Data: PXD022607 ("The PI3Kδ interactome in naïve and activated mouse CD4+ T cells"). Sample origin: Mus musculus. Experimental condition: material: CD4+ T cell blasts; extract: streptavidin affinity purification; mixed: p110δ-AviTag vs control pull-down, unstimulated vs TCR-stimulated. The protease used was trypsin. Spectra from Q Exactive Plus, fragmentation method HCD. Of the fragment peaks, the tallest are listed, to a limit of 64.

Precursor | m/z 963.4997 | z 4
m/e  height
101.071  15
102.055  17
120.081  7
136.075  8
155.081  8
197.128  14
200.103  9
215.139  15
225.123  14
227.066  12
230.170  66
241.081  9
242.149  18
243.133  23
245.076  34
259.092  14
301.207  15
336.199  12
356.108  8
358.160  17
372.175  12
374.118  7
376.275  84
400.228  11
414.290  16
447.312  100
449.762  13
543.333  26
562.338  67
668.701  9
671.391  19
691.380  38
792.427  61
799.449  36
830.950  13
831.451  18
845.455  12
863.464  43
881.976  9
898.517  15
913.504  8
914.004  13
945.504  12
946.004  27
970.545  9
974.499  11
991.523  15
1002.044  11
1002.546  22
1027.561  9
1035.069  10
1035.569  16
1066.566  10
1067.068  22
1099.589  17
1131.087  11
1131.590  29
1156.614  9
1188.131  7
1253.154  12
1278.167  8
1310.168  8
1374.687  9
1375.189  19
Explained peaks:
Imm-Q: 101.071
Imm-E: 102.055
int. QA: 200.103
int. LE-CO: 215.139
int. LE-H2O: 225.123
int. ED-H2O: 227.066
whole tag: 230.170
int. EE-H2O: 241.081
int. QL: 242.149
int. LE: 243.133
int. ED: 245.076
int. EE: 259.092
b1+: 301.207
int. EDE-H2O: 356.108
int. VEE: 358.160
int. LEE: 372.175
int. EDE: 374.118
y1+: 376.275
b2+: 414.290
y2+: 447.312
b3+: 543.333
y3+: 562.338
b4+: 671.391
y4+: 691.380
y5+: 792.427
b5+: 799.449
b10++: 830.950
b10++ isotope: 831.451
y6-H2O+: 845.455
y6+: 863.464
b6+: 898.517
b12++: 945.504
b12++ isotope: 946.004
y7-NH3+: 974.499
y7+: 991.523
b13++: 1002.044
b13++ isotope: 1002.546
b7+: 1027.561
b14++: 1066.566
b14++ isotope: 1067.068
b15++: 1131.087
Suggested sequence: (tmt)-ALEQQVEEM(ox)K(tmt)TQLEELEDELQATEDAK(tmt)
Conf.: 99%
Modifications: a TMT 6/10/11-plex tag on the N-terminus, oxidation on M9, a TMT 6/10/11-plex tag on K10 and a TMT 6/10/11-plex tag on K27
Molecular formula: C155[13C]12H275N36[15N]3O61S
Calculated mass: 3849.9650 Da
Explained intensity: 79%
From protein: Myosin-9 (Myh9, Q8VDD5)
Location: 1529-1555
Protein's organism: Mus musculus
Measured neutral mass: 3849.970 Da
Order not shown by the fragments: E8-K10, T11-Q12, L16-L20